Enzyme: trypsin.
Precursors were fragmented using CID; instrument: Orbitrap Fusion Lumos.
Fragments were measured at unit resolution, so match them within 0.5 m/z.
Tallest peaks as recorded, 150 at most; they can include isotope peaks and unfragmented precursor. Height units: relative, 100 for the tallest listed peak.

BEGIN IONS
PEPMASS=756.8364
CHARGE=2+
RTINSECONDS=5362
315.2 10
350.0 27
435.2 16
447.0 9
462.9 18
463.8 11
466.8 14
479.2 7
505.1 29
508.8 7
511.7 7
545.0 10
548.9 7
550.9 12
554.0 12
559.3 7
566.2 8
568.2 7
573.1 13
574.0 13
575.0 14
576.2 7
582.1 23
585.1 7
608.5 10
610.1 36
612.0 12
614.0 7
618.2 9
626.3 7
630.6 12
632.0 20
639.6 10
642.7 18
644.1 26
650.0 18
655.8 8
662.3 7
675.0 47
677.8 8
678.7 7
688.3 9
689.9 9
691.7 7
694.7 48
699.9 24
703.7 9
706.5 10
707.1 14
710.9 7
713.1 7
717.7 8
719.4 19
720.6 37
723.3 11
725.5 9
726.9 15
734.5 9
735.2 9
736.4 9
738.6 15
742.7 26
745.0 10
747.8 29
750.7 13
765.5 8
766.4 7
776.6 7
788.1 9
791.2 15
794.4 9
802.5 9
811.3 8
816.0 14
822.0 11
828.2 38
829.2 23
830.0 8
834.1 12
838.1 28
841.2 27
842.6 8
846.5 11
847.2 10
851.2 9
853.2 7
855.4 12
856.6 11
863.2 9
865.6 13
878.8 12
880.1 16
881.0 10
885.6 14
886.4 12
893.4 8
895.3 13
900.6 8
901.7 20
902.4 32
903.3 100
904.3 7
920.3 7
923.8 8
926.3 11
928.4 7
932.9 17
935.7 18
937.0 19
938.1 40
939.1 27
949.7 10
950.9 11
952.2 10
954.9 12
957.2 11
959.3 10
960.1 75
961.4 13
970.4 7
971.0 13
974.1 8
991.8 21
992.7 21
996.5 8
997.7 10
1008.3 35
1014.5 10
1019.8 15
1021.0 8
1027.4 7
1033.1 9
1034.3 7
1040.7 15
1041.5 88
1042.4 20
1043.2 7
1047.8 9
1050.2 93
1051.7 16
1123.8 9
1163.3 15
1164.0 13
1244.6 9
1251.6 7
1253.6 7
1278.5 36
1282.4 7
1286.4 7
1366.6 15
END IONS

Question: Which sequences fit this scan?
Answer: AYDLFC[Nethylmaleimide]GLDQDK (high)

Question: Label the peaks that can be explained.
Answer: 505.1 -> y4, 618.2 -> y5, 675.0 -> y6, 903.3 -> y7, 1050.2 -> y8, 1163.3 -> y9, 1278.5 -> y10, 350.0 -> b3, 462.9 -> b4, 610.1 -> b5, 838.1 -> b6, 895.3 -> b7, 1008.3 -> b8, 1251.6 -> b10, 582.1 -> a5 or y9²⁺, 747.8 -> p-H2O²⁺, 904.3 -> y7 isotope

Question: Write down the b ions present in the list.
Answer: b3, b4, b5, b6, b7, b8 and b10.